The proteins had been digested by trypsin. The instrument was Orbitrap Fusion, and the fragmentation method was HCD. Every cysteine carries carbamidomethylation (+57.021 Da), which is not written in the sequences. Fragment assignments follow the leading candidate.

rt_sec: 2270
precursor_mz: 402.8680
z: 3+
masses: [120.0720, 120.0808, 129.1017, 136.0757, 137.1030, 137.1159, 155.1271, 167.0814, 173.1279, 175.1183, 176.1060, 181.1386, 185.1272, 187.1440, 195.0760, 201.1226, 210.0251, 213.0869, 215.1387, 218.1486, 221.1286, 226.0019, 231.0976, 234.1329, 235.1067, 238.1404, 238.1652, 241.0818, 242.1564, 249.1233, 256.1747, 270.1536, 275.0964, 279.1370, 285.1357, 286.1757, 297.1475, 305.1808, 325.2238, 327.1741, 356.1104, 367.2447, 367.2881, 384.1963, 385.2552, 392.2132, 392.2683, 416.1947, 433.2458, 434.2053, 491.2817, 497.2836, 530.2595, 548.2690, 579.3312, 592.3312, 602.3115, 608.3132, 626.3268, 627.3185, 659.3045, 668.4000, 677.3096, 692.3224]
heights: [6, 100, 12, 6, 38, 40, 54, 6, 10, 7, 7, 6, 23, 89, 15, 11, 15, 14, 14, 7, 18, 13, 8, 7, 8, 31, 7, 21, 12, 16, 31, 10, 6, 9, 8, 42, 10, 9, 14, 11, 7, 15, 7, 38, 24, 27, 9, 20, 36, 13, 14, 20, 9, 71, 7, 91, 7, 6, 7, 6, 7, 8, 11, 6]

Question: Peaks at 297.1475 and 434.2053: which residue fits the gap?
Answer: Taking the difference yields 137.0578, in agreement with histidine (H), residue mass 137.0589.

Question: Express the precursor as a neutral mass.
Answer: The value is 1205.582 Da, the product of (m/z − 1.00728) and 3.

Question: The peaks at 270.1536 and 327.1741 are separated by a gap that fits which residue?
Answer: Here the gap is 57.0205, a match for glycine (G) with its residue mass of 57.0215.

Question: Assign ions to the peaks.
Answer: 155.1271 is y1 +K(+8), 270.1536 is y2 +D, 327.1741 is y3 +G, 384.1963 is y4 +G, 497.2836 is y5 +L, 626.3268 is y6 +E, 297.1475 is b2 +CK(+8), 434.2053 is b3 +H, 137.1159 is y1-H2O, 608.3132 is y6-H2O, 279.1370 is b2-H2O, 416.1947 is b3-H2O, 120.0808 is imm F

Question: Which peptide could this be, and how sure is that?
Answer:
  CK(+8)HFELGGDK(+8) [99%]

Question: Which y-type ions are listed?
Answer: y1, y2, y3, y4, y5 and y6.

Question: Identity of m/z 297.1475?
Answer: The peak at m/z 297.1475 is the ion b2, which here means the first 2 residues (CK), charge 1+.

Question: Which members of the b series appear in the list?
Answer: b2 and b3.

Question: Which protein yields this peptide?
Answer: Large ribosomal subunit protein eL42 (RPL36A, P83881), residues 88 to 97; it is shared, with other genes numbering 1.